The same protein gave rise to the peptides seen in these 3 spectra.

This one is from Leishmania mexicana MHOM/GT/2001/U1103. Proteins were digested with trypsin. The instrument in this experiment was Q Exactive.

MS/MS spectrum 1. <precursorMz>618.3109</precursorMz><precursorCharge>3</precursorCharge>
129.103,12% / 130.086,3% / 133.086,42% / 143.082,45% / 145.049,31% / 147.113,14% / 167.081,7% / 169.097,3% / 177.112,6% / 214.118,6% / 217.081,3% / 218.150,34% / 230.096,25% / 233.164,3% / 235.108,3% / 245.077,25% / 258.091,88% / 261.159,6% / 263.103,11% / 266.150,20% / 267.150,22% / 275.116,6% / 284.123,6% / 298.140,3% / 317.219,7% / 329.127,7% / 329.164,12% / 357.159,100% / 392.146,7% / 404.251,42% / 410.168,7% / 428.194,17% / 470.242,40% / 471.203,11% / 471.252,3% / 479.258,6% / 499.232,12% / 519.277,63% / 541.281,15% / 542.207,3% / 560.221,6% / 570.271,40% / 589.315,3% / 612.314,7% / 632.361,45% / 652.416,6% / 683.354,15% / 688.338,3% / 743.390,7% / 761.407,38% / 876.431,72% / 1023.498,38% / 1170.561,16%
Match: AAAPC[+57.0215]VLFFDELDSVAK
Reliability: 0.99
Peak annotations:
357.159: internal PC[+57.0215]V
258.091: internal PC[+57.0215]
876.431: y8
519.277: y5
143.082: b2
632.361: y6
404.251: y4
470.242: internal PC[+57.0215]VL
570.271: b6
1023.498: y9
761.407: y7
218.150: y2
230.096: internal PC[+57.0215]-28
245.077: internal DE
428.194: internal APC[+57.0215]V
1170.561: y10
683.354: b7
147.113: y1
129.103: y1-18
263.103: internal FD
471.203: b5
317.219: y3
329.127: internal APC[+57.0215]
392.146: internal FDE
743.390: y7-18
410.168: internal FFD
214.118: b3
261.159: internal LF
235.108: internal FD-28
130.086: y1-17
217.081: internal DE-28
233.164: internal LF-28
169.097: internal AP

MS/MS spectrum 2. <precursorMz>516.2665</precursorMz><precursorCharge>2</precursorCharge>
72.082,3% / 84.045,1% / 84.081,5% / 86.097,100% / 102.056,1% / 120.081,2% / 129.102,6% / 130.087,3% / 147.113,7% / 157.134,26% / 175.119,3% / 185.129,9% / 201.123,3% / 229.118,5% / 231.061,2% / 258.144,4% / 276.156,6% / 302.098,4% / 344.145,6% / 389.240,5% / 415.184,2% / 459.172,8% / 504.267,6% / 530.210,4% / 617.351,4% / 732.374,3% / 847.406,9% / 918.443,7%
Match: LADDIDLEK
Reliability: 0.99
Peak annotations:
86.097: L/I immonium
157.134: a2
185.129: b2
847.406: y7
459.172: internal DDID
918.443: y8
147.113: y1
504.267: y4
276.156: y2
344.145: internal DDI
129.102: y1-18
389.240: y3
229.118: internal DI
84.081: K-17 immonium
258.144: y2-18
302.098: internal ADD
617.351: y5
201.123: internal DI-28
732.374: y6
130.087: y1-17
231.061: internal DD
415.184: b4
84.045: E-18 immonium
102.056: E immonium

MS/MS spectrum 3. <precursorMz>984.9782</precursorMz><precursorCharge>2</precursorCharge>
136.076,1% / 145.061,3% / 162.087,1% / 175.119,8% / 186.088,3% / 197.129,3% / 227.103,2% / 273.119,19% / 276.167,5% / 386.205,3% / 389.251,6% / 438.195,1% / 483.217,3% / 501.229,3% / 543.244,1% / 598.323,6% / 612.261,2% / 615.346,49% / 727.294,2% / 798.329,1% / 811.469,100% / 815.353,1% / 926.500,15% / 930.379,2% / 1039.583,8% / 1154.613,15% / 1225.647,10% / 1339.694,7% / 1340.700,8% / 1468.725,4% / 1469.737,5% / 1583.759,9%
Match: SGQLDENADIDPVPEITR
Reliability: 0.99
Peak annotations:
811.469: y7
615.346: y5
273.119: b3
926.500: y8
1154.613: y10
1225.647: y11
1583.759: y14
175.119: y1
1039.583: y9
1340.700: y12 iso1
1339.694: y12
389.251: y3
598.323: y5-17
276.167: y2
1469.737: y13 iso1
1468.725: y13
186.088: internal GQ
145.061: b2
483.217: b5-18
501.229: b5
386.205: b4
197.129: internal PV
227.103: internal PE
727.294: b7-17
612.261: b6-18
930.379: b9
815.353: b8
798.329: b8-17

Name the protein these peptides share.
Transitional endoplasmic reticulum ATPase,putative (LMXM_36_1370, E9ASQ6).

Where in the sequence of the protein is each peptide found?
LADDIDLEK (380-388), AAAPCVLFFDELDSVAK (558-574), SGQLDENADIDPVPEITR (703-720).

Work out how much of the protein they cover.
Out of 785 residues, 44; that is 6%.